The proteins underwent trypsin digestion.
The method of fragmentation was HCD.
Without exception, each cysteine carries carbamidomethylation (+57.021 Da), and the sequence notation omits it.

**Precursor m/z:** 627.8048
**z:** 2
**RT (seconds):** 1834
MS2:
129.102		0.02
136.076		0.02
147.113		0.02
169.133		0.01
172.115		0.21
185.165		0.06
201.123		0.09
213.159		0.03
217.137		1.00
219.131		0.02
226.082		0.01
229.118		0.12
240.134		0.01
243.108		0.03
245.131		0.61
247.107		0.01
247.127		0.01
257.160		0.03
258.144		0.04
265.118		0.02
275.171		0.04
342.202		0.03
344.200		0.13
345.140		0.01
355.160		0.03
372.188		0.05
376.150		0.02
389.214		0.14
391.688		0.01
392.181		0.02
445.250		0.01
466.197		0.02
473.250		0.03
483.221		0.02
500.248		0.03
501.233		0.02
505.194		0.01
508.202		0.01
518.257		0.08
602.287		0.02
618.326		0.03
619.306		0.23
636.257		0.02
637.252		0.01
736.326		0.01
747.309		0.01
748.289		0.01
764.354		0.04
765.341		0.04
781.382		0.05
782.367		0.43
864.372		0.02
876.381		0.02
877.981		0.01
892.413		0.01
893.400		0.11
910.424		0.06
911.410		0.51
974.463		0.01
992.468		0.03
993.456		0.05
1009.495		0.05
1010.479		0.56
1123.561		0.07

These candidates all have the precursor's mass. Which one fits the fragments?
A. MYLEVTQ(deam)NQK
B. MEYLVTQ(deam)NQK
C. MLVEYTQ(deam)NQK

C. How many b and y ions does each candidate match? 6 for A, 6 for B and 12 for C.

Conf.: 98%
Fragment assignments:
* 129.102 = y1-H2O
* 136.076 = imm(Y)
* 147.113 = y1
* 185.165 = int. LV-CO
* 201.123 = int. VE-CO
* 213.159 = int. LV
* 217.137 = a2
* 229.118 = int. VE
* 243.108 = int. NQ
* 245.131 = b2
* 247.107 = int. YT-H2O
* 257.160 = y2-H2O
* 258.144 = y2-NH3
* 265.118 = int. YT
* 275.171 = y2
* 342.202 = int. LVE
* 344.200 = b3
* 345.140 = int. TQ(deam)N
* 372.188 = y3-NH3
* 389.214 = y3
* 391.688 = y6^2
* 392.181 = int. VEY
* 500.248 = y4-H2O
* 501.233 = y4-NH3
* 508.202 = int. YTQ(deam)N
* 518.257 = y4
* 619.306 = y5
* 764.354 = y6-H2O
* 765.341 = y6-NH3
* 782.367 = y6
* 893.400 = y7-H2O
* 911.410 = y7
* 992.468 = y8-H2O
* 993.456 = y8-NH3
* 1010.479 = y8
* 1123.561 = y9